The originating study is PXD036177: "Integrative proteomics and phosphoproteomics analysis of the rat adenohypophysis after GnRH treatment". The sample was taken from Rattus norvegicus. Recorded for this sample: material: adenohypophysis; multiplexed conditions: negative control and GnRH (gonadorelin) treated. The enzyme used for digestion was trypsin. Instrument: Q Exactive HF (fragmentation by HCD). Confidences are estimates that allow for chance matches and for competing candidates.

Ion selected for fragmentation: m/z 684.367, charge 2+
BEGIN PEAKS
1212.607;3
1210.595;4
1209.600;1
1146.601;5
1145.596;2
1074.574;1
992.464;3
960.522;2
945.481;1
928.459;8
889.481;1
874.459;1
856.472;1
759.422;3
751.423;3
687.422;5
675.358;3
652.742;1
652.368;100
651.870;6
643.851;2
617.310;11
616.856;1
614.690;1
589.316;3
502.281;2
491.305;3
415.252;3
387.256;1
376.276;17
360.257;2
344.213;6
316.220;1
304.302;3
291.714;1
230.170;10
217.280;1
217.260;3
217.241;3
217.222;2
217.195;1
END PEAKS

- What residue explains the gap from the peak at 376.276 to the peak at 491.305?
  Gap of 115.029 observed, consistent with residue mass 115.027 for aspartate (D).

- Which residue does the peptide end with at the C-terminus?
  Residue: lysine (K).

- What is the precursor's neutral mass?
  Subtract 1.00728 from the m/z and multiply the result by 2: 1366.719 Da.

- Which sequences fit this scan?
  1. [TMT6plex]-NASDM[Oxidation]IDK[TMT6plex], probability 99%

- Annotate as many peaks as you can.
  - y1 +K[TMT6plex], 376.276
- y2 +D, 491.305
- y4 +M[Oxidation]I, 751.423
- b1 +[TMT6plex]-N, 344.213
- b2 +A, 415.252
- b3 +S, 502.281
- b4 +D, 617.310
- b7 +M[Oxidation]ID, 992.464
- y4-CH4SO, 687.422
- y6-CH4SO, 889.481
- y7-CH4SO, 960.522
- b7-CH4SO, 928.459
- a1, 316.220
- a2, 387.256
- a4, 589.316
- prec-CH4SO^2, 652.368
- prec-H2O^2, 675.358
- intact tag, 230.170

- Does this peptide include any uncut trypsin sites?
  The peptide contains none.

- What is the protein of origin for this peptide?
  ATP synthase F(1) complex subunit gamma, mitochondrial (Atp5f1c, P35435), residues 238 to 245 (not unique: other genes encoding it, 1).